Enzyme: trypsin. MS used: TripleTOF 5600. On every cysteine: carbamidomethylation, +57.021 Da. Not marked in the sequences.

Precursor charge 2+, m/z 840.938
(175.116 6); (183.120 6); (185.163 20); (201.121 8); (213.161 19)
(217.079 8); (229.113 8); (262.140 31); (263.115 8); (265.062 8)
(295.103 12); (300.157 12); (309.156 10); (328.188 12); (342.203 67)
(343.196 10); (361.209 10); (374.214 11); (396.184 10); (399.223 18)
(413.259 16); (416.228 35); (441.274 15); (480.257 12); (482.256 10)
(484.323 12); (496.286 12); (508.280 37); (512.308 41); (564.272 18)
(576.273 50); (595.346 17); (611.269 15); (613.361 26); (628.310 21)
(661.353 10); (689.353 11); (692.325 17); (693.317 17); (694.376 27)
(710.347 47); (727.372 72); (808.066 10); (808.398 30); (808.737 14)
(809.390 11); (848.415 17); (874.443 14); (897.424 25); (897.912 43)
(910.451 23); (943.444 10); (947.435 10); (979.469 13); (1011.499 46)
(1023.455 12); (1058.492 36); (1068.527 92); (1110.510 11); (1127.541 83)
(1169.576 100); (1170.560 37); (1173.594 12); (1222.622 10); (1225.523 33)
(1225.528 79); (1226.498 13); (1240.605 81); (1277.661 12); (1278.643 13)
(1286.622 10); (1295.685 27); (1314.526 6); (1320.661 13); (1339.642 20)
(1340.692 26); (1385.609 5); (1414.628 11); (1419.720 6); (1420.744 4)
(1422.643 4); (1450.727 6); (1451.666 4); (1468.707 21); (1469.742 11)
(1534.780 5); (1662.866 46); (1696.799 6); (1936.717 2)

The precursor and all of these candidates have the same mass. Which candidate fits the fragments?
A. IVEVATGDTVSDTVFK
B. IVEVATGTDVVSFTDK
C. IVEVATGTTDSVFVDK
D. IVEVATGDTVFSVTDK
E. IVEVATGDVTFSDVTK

Answer C: IVEVATGTTDSVFVDK.

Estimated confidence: 99%
What each peak is: 185.163 (a(2)), 213.161 (b(2)), 262.140 (y(2)), 300.157 (internal EVA), 328.188 (internal VEV), 342.203 (b(3)), 343.196 (y(3)-H2O), 361.209 (y(3)), 399.223 (internal VEVA), 441.274 (b(4)), 508.280 (y(4)), 512.308 (b(5)), 576.273 (y(11)-H2O++), 595.346 (b(6)-H2O), 613.361 (b(6)), 694.376 (y(6)), 809.390 (y(7)), 910.451 (y(8)), 1011.499 (y(9)), 1068.527 (y(10)), 1169.576 (y(11)), 1173.594 (b(12)), 1240.605 (y(12)), 1320.661 (b(13)), 1419.720 (b(14)), 1450.727 (y(14)-H2O), 1451.666 (y(14)-NH3), 1468.707 (y(14)), 1534.780 (b(15))